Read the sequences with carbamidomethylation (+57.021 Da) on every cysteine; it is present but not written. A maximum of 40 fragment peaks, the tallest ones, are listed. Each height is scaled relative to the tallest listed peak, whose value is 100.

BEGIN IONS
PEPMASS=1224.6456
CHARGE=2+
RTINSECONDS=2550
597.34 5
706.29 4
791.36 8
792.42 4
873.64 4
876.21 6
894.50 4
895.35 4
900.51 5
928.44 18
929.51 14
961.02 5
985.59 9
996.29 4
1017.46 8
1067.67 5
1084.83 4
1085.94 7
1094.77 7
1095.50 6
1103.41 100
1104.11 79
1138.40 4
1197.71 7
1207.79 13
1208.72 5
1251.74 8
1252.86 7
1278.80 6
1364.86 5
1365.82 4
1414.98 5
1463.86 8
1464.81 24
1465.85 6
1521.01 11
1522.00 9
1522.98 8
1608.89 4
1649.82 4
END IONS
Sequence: AMQEHGHHPLLLVGGATGLIGDPK (90%)
Modifications: none
Monoisotopic mass: 2447.2743 Da
Precursor mass error: +0.9 ppm
Explained intensity: 51%
Source protein: Tyrosine--tRNA ligase (tyrS, U1F7P7)
Order taken from the database: A1-H5, G6-H7, P9-L11, G14-D22, P23-K24
Peaks accounted for: 597.34 (b(5)), 791.36 (b(7)), 792.42 (b(7) iso1), 900.51 (a(8)), 928.44 (b(8)), 929.51 (b(8) iso1), 985.59 (y(11)), 1067.67 (y(12)-NH3), 1103.41 (b(22)++), 1197.71 (y(13)), 1251.74 (b(11)), 1252.86 (b(11) iso1), 1364.86 (b(12)), 1365.82 (b(12) iso1), 1463.86 (b(13)), 1521.01 (y(16)), 1522.00 (y(16) iso1)

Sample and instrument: Sample organism: Cutibacterium granulosum DSM 20700. Digestion was done with trypsin. Acquired on Orbitrap Fusion Lumos with CID. Fragment masses are of low resolution, good to about 0.5 m/z.